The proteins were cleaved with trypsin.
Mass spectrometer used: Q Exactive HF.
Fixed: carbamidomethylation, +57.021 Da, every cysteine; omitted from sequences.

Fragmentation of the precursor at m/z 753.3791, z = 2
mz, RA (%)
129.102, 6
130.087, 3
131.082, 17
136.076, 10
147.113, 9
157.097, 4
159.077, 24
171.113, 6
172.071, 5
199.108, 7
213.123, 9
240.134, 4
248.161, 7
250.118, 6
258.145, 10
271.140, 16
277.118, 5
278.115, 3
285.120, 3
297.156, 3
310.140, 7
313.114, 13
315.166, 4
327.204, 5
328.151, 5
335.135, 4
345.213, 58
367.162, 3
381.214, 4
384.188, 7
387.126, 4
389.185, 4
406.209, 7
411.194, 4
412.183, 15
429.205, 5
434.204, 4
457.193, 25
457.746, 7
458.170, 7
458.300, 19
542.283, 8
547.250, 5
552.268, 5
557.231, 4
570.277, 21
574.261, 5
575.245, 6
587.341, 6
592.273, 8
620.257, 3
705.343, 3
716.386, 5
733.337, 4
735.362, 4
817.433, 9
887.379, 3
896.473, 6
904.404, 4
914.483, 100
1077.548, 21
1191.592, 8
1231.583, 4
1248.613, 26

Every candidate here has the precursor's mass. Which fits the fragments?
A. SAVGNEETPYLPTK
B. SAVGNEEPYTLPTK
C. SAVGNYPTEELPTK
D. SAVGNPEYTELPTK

(C)
How many b and y ions does each candidate match? 11 for A, 11 for B, 17 for C and 12 for D.

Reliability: confident
Fragment matches:
ion	m/z
y1-H2O	129.102
y1-NH3	130.087
a2	131.082
Imm-Y	136.076
y1	147.113
int VG	157.097
b2	159.077
int AV	171.113
int GN	172.071
int PT	199.108
b3-H2O	240.134
y2	248.161
int NY-CO	250.118
b3	258.145
int VGN	271.140
int NY	278.115
b4-H2O	297.156
int PTE-H2O	310.140
b4	315.166
y3-H2O	327.204
int PTE	328.151
int GNY	335.135
y3	345.213
b5-NH3	412.183
b5	429.205
int VGNY	434.204
int PTEE	457.193
y8++	457.746
y4	458.300
int PTEEL	570.277
b6-H2O	574.261
b6-NH3	575.245
y5	587.341
b6	592.273
y6	716.386
y7	817.433
y8-H2O	896.473
y8	914.483
y9	1077.548
y10	1191.592
y11-NH3	1231.583
y11	1248.613